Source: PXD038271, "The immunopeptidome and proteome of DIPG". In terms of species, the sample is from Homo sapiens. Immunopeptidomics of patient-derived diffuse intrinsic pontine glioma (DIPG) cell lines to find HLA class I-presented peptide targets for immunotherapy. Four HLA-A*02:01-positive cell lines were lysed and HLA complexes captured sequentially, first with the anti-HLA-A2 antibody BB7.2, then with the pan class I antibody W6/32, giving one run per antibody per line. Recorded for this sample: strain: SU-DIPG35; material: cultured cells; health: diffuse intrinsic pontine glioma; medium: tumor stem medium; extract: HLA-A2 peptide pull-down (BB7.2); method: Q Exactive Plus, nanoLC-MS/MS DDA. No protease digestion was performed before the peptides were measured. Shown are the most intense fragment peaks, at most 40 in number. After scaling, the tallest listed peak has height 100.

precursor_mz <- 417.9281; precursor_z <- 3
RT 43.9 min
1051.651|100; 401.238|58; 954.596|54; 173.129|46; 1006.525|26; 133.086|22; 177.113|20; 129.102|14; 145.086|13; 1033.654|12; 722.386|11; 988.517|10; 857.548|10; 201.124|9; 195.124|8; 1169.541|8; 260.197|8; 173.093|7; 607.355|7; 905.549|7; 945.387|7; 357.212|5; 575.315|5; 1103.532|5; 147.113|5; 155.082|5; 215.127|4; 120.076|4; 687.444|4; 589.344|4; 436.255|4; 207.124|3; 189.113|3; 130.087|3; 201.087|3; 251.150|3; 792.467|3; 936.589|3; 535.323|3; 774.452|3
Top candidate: SLPPGLAVKELK (near certain)
Calculated mass: 1250.7598 Da | Precursor error: +2.1 ppm | Matched intensity: 53% | Bonds covered: 7 of 11 | Protein's organism: Homo sapiens | Observed mass: 1250.762 Da
Peak assignments: 129.102 [y1-H2O]; 130.087 [y1-NH3]; 147.113 [y1]; 155.082 [int(PG)]; 173.129 [a2]; 195.124 [y3 2+]; 201.124 [b2]; 260.197 [y2]; 357.212 [int(VKE)]; 436.255 [int(PPGLA)]; 535.323 [int(PPGLAV)]; 687.444 [y6]; 857.548 [y8]; 936.589 [y9-H2O]; 954.596 [y9]; 1051.651 [y10]